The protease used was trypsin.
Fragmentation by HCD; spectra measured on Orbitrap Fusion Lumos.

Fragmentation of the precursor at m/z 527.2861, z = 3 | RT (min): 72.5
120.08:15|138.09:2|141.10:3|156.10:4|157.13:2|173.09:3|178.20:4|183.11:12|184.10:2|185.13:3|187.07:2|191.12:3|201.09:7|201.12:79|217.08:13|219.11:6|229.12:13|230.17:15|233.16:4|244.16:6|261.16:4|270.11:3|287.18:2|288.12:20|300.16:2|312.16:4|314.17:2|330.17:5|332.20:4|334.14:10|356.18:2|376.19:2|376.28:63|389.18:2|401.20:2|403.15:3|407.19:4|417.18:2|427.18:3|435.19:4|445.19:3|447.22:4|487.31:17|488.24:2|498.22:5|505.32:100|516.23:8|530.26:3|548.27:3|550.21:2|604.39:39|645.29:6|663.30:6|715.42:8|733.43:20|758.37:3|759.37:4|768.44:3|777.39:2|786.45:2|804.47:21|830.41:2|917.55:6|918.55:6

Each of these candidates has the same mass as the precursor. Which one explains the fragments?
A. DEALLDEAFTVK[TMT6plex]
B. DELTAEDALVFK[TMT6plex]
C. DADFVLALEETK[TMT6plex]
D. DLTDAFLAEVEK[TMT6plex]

DLTDAFLAEVEK[TMT6plex], choice D. Totals of matched b and y ions: 1 for A, 1 for B, 2 for C and 11 for D.

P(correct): 0.99
Peak labels: 120.08 is imm(F), 157.13 is int(LA-CO), 173.09 is int(AE-CO), 185.13 is int(LA), 187.07 is int(DA), 191.12 is int(AF-CO), 201.09 is int(AE), 201.12 is a2, 217.08 is int(TD), 219.11 is int(AF), 229.12 is b2, 230.17 is tag ion, 233.16 is int(FL-CO), 244.16 is y2-H2O++, 261.16 is int(FL), 270.11 is int(TDA-H2O), 288.12 is int(TDA), 300.16 is int(AEV), 312.16 is b3-H2O, 314.17 is int(LAE), 330.17 is b3, 332.20 is int(AFL), 334.14 is int(DAF), 376.28 is y1, 401.20 is int(LTDA), 427.18 is b4-H2O, 435.19 is int(TDAF), 445.19 is b4, 447.22 is int(DAFL), 487.31 is y2-H2O, 488.24 is a5, 498.22 is b5-H2O, 505.32 is y2, 516.23 is b5, 604.39 is y3, 645.29 is b6-H2O, 663.30 is b6, 715.42 is y4-H2O, 733.43 is y4, 758.37 is b7-H2O, 786.45 is y5-H2O, 804.47 is y5, 917.55 is y6, 918.55 is y6 M+1